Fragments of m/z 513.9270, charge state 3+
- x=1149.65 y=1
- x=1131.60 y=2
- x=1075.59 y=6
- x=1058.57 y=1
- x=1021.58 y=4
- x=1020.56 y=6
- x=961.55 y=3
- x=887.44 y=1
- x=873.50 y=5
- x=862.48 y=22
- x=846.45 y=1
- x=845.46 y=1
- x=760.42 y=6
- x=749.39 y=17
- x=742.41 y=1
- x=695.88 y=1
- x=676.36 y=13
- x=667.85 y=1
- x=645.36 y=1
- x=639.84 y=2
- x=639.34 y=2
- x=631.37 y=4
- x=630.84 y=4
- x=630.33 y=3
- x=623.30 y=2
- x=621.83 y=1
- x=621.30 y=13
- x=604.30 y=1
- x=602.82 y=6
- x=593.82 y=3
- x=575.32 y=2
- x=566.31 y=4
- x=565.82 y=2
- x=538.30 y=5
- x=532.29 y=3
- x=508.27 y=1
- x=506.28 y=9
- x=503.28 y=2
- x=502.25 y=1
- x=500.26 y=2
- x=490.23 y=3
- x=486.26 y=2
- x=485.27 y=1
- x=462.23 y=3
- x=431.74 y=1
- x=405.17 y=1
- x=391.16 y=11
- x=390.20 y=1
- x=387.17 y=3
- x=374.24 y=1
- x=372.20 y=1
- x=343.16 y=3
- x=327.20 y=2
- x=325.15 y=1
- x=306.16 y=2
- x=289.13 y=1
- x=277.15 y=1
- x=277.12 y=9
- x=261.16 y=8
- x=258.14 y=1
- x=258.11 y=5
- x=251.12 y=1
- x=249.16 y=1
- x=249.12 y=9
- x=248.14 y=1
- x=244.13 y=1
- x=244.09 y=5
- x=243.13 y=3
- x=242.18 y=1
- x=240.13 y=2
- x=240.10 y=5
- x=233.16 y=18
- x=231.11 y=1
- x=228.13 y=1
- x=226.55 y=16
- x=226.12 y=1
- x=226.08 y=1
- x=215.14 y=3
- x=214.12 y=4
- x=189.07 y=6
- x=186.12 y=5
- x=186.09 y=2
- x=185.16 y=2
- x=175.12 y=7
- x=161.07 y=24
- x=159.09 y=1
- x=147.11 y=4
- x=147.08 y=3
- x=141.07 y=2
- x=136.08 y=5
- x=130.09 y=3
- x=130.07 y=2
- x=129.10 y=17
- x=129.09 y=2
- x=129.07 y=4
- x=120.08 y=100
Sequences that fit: {"GMFENVLKDSIMR": "confident"}
Chemical formula: C66H110N18O20S2
Calculated monoisotopic mass: 1538.7585 Da
Precursor error: +0.4 ppm
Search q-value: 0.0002
Protein match: Nicotinate-nucleotide--dimethylbenzimidazole phosphoribosyltransferase (cobT, H9UE14)
Protein positions: 4-16
Neutral mass: 1538.759 Da
Residues the ladder does not order: G1-M2, S10-I11
Assigned peaks:
120.08,imm. F
161.07,a2
175.12,y1
186.12,internal NV-CO
189.07,b2
214.12,internal NV
226.08,internal EN-H2O
242.18,internal LK
244.09,internal EN
249.12,internal FE-CO
277.12,internal FE
289.13,y2-NH3
306.16,y2
325.15,internal ENV-H2O
327.20,internal NVL
343.16,internal ENV
391.16,internal FEN
431.74,y7(2+)
490.23,internal FENV
506.28,y4
538.30,y9(2+)
593.82,y10-H2O(2+)
602.82,y10(2+)
621.30,y5
676.36,y11(2+)
749.39,y6
845.46,y7-NH3
862.48,y7
961.55,y8
1058.57,y9-NH3
1075.59,y9
Likely interfering peptide: FLEQFLEKELNK/3 at m/z 513.28, with y1 147.11, b2 261.16, b3 390.20, y4 503.28, y6 760.42, y7 873.50

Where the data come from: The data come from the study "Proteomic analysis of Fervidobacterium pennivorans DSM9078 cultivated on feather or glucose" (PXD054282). This one is from Fervidobacterium pennivorans DSM 9078. Protein cleavage by trypsin. Recorded on Orbitrap Exploris 480.